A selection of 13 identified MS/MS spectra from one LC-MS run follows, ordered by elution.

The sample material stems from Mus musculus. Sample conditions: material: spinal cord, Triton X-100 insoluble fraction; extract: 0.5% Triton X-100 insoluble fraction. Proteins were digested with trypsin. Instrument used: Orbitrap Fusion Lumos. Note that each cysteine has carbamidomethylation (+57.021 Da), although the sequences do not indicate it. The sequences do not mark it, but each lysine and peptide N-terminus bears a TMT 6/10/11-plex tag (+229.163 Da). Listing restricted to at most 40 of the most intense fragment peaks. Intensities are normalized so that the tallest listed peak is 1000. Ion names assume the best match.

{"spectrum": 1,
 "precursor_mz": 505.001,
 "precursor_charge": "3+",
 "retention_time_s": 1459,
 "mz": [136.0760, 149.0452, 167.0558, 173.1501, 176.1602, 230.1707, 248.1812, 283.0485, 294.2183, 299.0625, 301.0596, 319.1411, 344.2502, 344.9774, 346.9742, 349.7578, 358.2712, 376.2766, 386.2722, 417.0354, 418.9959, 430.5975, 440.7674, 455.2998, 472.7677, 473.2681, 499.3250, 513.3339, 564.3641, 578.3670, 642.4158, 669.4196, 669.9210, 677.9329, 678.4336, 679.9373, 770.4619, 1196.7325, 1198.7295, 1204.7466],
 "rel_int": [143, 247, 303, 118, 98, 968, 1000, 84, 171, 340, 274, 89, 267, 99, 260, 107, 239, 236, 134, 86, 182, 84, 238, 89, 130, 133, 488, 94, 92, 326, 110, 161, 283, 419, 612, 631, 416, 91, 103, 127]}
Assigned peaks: [(230.1707, "cleaved tag"), (358.2712, "a1"), (376.2766, "y1"), (386.2722, "b1"), (499.3250, "prec-NH3^3"), (564.3641, "y6^2"), (770.4619, "y5")]
Sequences that fit: {"RKPPAEK": "90%"}
Bond coverage: 3 of 6 | Observed mass: 1511.981 Da

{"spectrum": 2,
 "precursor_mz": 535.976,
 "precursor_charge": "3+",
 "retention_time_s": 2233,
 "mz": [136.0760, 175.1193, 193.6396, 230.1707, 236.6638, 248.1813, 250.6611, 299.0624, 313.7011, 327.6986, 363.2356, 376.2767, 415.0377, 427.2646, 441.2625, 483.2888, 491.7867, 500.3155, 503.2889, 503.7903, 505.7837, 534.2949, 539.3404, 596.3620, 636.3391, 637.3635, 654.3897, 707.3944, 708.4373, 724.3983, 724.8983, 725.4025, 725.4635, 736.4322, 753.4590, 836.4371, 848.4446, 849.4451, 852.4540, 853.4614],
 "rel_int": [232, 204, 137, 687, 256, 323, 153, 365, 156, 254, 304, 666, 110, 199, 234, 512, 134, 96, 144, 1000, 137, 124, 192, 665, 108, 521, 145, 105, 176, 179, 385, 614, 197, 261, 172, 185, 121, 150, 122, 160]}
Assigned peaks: [(136.0760, "imm Y"), (193.6396, "b1^2"), (230.1707, "cleaved tag"), (250.6611, "b2^2"), (327.6986, "b4^2"), (376.2767, "y1"), (441.2625, "b6^2"), (483.2888, "b2-NH3"), (500.3155, "b2"), (505.7837, "b7^2"), (534.2949, "b8^2"), (539.3404, "y2"), (596.3620, "y3"), (637.3635, "b4-NH3"), (654.3897, "b4"), (707.3944, "y4-H2O"), (725.4025, "y4"), (725.4635, "a5"), (736.4322, "b5-NH3"), (753.4590, "b5"), (836.4371, "y5-NH3"), (853.4614, "y5")]
Sequences that fit: {"RNPGVQEGYK": "99%"}
Bond coverage: 8 of 9 | Observed mass: 1604.906 Da

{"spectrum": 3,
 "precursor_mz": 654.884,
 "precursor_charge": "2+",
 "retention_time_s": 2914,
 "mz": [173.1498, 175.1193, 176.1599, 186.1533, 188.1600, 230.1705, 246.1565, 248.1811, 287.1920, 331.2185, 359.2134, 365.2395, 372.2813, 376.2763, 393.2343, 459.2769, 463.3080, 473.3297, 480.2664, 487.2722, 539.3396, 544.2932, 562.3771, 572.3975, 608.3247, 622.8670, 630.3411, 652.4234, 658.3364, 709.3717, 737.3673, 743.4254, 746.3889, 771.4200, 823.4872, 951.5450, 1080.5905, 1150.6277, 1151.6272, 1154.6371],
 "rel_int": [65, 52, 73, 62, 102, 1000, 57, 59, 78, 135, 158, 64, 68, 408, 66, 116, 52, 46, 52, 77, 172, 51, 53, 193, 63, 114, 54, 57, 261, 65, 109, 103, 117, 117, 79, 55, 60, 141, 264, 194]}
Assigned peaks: [(230.1705, "cleaved tag"), (365.2395, "a1"), (376.2763, "y1"), (393.2343, "b1"), (480.2664, "b2"), (572.3975, "y3"), (608.3247, "b3"), (709.3717, "a4"), (737.3673, "b4")]
Sequences that fit: {"YSQEPVK": "98%"}
Bond coverage: 5 of 6 | Observed mass: 1307.753 Da

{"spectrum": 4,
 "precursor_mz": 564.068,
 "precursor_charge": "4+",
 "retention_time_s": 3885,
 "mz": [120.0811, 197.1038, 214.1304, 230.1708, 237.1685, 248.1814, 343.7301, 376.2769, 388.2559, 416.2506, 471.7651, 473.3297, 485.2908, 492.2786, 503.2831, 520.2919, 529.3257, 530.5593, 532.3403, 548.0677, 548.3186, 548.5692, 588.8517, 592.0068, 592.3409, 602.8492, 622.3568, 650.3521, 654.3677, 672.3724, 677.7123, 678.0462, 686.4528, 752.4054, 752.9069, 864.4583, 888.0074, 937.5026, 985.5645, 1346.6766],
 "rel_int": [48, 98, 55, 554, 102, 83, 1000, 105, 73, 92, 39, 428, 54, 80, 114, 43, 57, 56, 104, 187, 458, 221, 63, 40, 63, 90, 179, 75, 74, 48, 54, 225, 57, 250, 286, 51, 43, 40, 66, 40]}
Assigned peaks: [(120.0811, "imm F"), (214.1304, "internal-GR"), (230.1708, "cleaved tag"), (237.1685, "y2^2"), (343.7301, "y4^2"), (376.2769, "y1"), (388.2559, "a1"), (416.2506, "b1"), (473.3297, "y2"), (503.2831, "b2"), (548.0677, "prec-CH4SO^4"), (548.3186, "prec-CH4SO^4+i"), (548.5692, "prec-CH4SO^4+2i"), (622.3568, "a3"), (650.3521, "b3"), (686.4528, "y4"), (985.5645, "y7")]
Sequences that fit: {"WSFM[Oxidation]NKPSDGRPK": "99%"}
Bond coverage: 7 of 12 | Observed mass: 2252.243 Da

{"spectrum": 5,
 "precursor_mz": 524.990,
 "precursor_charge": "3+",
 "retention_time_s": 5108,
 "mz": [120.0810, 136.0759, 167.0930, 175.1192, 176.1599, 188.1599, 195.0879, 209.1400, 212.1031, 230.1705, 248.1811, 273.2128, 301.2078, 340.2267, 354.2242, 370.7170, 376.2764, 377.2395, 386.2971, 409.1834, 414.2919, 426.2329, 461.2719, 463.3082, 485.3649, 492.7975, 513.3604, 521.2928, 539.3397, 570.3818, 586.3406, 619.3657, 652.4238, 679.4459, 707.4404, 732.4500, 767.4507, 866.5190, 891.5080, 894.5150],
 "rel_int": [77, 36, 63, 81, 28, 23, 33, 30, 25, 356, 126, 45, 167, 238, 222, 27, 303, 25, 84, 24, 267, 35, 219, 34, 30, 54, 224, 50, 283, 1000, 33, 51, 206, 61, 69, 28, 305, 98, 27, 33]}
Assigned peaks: [(136.0759, "imm Y"), (167.0930, "internal-GH-CO"), (195.0879, "internal-GH"), (230.1705, "cleaved tag"), (273.2128, "a1"), (301.2078, "b1"), (354.2242, "b5^2"), (376.2764, "y1"), (386.2971, "a2"), (409.1834, "internal-GHVD"), (414.2919, "b2"), (461.2719, "b7^2"), (485.3649, "a3"), (513.3604, "b3"), (539.3397, "y2"), (570.3818, "b4"), (652.4238, "y3"), (679.4459, "a5"), (707.4404, "b5"), (767.4507, "y4"), (866.5190, "y5")]
Sequences that fit: {"AIVGHVDLYK": "99%"}
Bond coverage: 9 of 9 | Observed mass: 1571.948 Da

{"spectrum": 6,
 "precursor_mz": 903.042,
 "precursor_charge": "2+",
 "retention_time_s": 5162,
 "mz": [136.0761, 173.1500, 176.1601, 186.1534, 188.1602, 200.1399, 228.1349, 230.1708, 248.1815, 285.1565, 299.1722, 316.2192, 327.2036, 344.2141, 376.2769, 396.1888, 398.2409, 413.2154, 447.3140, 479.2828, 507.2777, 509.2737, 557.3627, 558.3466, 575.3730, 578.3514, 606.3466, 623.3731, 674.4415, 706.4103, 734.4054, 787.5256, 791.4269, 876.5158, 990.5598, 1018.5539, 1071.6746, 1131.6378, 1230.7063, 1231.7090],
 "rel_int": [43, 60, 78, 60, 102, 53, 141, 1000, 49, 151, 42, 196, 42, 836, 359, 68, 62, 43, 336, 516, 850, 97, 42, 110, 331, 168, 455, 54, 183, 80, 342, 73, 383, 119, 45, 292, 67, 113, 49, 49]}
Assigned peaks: [(136.0761, "imm Y"), (200.1399, "internal-VQ-CO"), (228.1349, "internal-VQ"), (230.1708, "cleaved tag"), (285.1565, "internal-VQG"), (299.1722, "internal-QGI"), (316.2192, "a1"), (327.2036, "internal-NLV"), (344.2141, "b1"), (376.2769, "y1"), (398.2409, "internal-VQGI"), (413.2154, "internal-QGIN"), (447.3140, "y2"), (479.2828, "a2"), (507.2777, "b2"), (557.3627, "y3-H2O"), (558.3466, "y3-NH3"), (575.3730, "y3"), (578.3514, "a3"), (606.3466, "b3"), (674.4415, "y4"), (706.4103, "a4"), (734.4054, "b4"), (787.5256, "y5"), (791.4269, "b5"), (990.5598, "a7"), (1018.5539, "b7"), (1071.6746, "y8"), (1131.6378, "b8"), (1230.7063, "b9"), (1231.7090, "b9+i")]
Sequences that fit: {"NYVQGINLVQAK": "99%"}
Bond coverage: 10 of 11 | Observed mass: 1804.069 Da

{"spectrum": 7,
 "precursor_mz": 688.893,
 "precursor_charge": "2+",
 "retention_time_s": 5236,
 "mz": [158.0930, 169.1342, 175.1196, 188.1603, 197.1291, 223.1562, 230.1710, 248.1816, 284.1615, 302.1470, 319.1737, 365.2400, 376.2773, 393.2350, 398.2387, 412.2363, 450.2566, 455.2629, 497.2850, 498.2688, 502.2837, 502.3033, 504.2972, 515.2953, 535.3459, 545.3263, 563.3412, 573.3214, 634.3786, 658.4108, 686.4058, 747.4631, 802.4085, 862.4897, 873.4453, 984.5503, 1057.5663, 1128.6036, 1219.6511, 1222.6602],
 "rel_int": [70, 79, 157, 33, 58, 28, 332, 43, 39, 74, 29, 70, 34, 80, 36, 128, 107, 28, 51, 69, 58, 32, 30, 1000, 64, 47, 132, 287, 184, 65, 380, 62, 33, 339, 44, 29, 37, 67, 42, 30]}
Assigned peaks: [(158.0930, "y1-NH3"), (169.1342, "internal-PV-CO"), (175.1196, "y1"), (197.1291, "internal-PV"), (230.1710, "cleaved tag"), (284.1615, "internal-PVS"), (302.1470, "y3-NH3"), (319.1737, "y3"), (365.2400, "a1"), (393.2350, "b1"), (450.2566, "b2"), (455.2629, "y9-H2O^2"), (497.2850, "y5-H2O"), (498.2688, "y5-NH3"), (515.2953, "y5"), (535.3459, "a3"), (545.3263, "b3-H2O"), (563.3412, "b3"), (634.3786, "b4"), (747.4631, "b5"), (862.4897, "b6"), (984.5503, "y10")]
Sequences that fit: {"YGLALDPVSGR": "99%"}
Bond coverage: 8 of 10 | Observed mass: 1375.771 Da

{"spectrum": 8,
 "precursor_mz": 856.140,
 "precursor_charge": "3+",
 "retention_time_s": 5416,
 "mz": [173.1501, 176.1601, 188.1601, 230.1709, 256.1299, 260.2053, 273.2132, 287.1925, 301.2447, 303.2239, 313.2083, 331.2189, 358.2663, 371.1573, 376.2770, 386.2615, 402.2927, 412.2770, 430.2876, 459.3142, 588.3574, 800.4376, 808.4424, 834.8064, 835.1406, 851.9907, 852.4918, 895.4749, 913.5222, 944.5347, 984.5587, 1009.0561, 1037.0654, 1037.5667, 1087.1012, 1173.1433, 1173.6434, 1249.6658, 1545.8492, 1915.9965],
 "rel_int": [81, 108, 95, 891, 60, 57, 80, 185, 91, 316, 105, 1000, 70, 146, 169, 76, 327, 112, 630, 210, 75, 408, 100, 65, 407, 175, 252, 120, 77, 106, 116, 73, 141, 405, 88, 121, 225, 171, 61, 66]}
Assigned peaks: [(230.1709, "cleaved tag"), (256.1299, "internal-PTG"), (303.2239, "a1"), (331.2189, "b1"), (358.2663, "y1-H2O"), (371.1573, "internal-PTGD"), (376.2770, "y1"), (402.2927, "a2"), (412.2770, "b2-H2O"), (430.2876, "b2"), (459.3142, "y2-CH4SO"), (588.3574, "y3-CH4SO"), (800.4376, "b6"), (808.4424, "y5-CH4SO"), (834.8064, "prec-CH4SO^3"), (895.4749, "y6-CH4SO"), (913.5222, "b7"), (984.5587, "b8"), (1249.6658, "y10-CH4SO")]
Sequences that fit: {"TVPTGDLALRPGTVSGYEM[Oxidation]K": "90%"}
Bond coverage: 6 of 19 | Observed mass: 2565.398 Da

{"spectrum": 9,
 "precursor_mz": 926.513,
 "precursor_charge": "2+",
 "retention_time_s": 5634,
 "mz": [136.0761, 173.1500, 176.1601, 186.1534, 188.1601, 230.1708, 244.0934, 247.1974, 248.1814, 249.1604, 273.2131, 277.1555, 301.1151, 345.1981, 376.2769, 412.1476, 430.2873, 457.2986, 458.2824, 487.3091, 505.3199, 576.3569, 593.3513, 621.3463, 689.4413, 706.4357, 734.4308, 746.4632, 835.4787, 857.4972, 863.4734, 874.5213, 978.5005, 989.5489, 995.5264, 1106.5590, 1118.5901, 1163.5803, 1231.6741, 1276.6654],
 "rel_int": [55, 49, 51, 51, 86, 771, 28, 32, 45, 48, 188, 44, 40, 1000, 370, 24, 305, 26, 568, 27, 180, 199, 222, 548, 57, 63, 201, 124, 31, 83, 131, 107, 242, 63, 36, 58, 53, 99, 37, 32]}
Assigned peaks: [(136.0761, "imm Y"), (230.1708, "cleaved tag"), (244.0934, "internal-DQ"), (249.1604, "internal-LY-CO"), (277.1555, "internal-LY"), (301.1151, "internal-DQG"), (345.1981, "b1"), (376.2769, "y1"), (430.2873, "a2"), (458.2824, "b2"), (487.3091, "y2-H2O"), (505.3199, "y2"), (576.3569, "y3"), (593.3513, "a3"), (621.3463, "b3"), (689.4413, "y4"), (706.4357, "a4"), (734.4308, "b4"), (746.4632, "y5"), (835.4787, "a5"), (857.4972, "y6-NH3"), (863.4734, "b5"), (874.5213, "y6"), (978.5005, "b6"), (989.5489, "y7"), (1106.5590, "b7"), (1118.5901, "y8"), (1163.5803, "b8"), (1231.6741, "y9"), (1276.6654, "b9")]
Sequences that fit: {"DLYLEDQGLAEK": "99%"}
Bond coverage: 11 of 11 | Observed mass: 1851.011 Da

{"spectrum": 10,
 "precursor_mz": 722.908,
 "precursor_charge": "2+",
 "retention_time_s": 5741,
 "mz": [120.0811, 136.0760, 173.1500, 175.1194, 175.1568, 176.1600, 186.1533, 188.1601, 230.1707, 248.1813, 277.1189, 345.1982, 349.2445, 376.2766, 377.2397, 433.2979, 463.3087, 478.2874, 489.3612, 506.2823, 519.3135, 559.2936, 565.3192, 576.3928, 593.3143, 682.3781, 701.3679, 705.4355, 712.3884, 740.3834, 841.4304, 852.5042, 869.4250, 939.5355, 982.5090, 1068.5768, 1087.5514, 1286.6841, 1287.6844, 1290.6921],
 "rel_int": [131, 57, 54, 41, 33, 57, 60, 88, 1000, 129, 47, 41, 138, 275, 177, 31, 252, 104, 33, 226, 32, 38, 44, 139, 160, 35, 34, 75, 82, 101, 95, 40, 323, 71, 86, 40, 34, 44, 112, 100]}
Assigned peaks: [(120.0811, "imm F"), (230.1707, "cleaved tag"), (277.1189, "internal-FE"), (349.2445, "a1"), (376.2766, "y1"), (377.2397, "b1"), (463.3087, "y2"), (478.2874, "a2"), (506.2823, "b2"), (565.3192, "a3"), (576.3928, "y3"), (593.3143, "b3"), (705.4355, "y4"), (712.3884, "a4"), (740.3834, "b4"), (841.4304, "a5"), (852.5042, "y5"), (869.4250, "b5"), (939.5355, "y6"), (982.5090, "b6"), (1068.5768, "y7")]
Sequences that fit: {"FESFEISK": "99%"}
Bond coverage: 7 of 7 | Observed mass: 1443.801 Da

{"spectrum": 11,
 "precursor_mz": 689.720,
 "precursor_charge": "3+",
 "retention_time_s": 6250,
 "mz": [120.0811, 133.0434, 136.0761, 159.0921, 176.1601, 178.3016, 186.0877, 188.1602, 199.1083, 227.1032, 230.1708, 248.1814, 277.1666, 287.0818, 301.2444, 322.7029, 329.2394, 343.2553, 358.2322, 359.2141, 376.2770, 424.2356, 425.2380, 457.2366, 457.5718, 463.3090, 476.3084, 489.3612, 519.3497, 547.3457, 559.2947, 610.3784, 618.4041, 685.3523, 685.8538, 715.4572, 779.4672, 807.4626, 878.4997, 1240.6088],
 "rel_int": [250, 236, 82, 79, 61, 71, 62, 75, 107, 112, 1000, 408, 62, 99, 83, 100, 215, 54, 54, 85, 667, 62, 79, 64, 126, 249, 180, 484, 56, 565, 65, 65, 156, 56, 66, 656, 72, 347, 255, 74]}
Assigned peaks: [(120.0811, "imm F"), (133.0434, "imm C(cam)"), (136.0761, "imm Y"), (199.1083, "internal-PE-CO"), (227.1032, "internal-PE"), (230.1708, "cleaved tag"), (301.2444, "a1"), (329.2394, "b1"), (358.2322, "y4^2"), (376.2770, "y1"), (476.3084, "b2"), (489.3612, "y2"), (519.3497, "a3"), (547.3457, "b3"), (618.4041, "y3"), (715.4572, "y4"), (779.4672, "a5"), (807.4626, "b5"), (878.4997, "b6")]
Sequences that fit: {"VFAPYACGSGIPEIK": "99%"}
Bond coverage: 9 of 14 | Observed mass: 2066.138 Da

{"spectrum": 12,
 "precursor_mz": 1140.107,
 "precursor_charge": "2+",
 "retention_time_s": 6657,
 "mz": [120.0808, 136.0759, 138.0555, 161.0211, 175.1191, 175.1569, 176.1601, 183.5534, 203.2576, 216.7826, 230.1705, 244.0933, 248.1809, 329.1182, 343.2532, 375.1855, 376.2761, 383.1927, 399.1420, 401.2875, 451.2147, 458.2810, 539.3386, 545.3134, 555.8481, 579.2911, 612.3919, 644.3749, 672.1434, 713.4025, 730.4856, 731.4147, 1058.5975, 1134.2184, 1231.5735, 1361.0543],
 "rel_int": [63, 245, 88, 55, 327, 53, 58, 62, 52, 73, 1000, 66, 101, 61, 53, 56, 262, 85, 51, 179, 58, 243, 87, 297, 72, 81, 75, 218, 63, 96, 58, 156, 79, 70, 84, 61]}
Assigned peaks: [(136.0759, "imm Y"), (175.1191, "y1"), (230.1705, "cleaved tag"), (343.2532, "b1"), (401.2875, "y3"), (458.2810, "b2"), (545.3134, "b3"), (713.4025, "b5-H2O"), (731.4147, "b5"), (1058.5975, "b8")]
Sequences that fit: {"IDSVSLVDYTPTDQDLLR": "90%"}
Bond coverage: 7 of 17 | Observed mass: 2278.199 Da

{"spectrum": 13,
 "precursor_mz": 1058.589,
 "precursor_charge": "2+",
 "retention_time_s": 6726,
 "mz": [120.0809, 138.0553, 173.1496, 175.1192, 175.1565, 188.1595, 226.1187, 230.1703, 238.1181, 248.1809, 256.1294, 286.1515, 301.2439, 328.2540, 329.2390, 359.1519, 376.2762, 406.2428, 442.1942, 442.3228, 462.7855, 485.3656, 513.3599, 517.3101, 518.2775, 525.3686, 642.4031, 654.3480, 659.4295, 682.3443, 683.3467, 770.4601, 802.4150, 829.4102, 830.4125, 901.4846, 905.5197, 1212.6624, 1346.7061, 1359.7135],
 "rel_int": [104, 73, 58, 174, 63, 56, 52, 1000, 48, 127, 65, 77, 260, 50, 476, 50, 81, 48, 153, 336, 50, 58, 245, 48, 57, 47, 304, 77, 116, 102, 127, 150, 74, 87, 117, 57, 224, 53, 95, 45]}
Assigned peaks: [(120.0809, "imm F"), (175.1192, "y1"), (226.1187, "internal-QP"), (230.1703, "cleaved tag"), (238.1181, "internal-PSA-H2O"), (256.1294, "internal-PSA"), (286.1515, "y2-NH3"), (301.2439, "a1"), (329.2390, "b1"), (442.1942, "internal-EQPS"), (442.3228, "b2"), (485.3656, "a3"), (513.3599, "b3"), (517.3101, "y4"), (642.4031, "b4"), (770.4601, "b5"), (802.4150, "y15^2"), (829.4102, "y16-NH3^2"), (905.5197, "y8"), (1346.7061, "y13")]
Sequences that fit: {"VLAEQPSAADFVAATLQR": "90%"}
Bond coverage: 8 of 17 | Observed mass: 2115.163 Da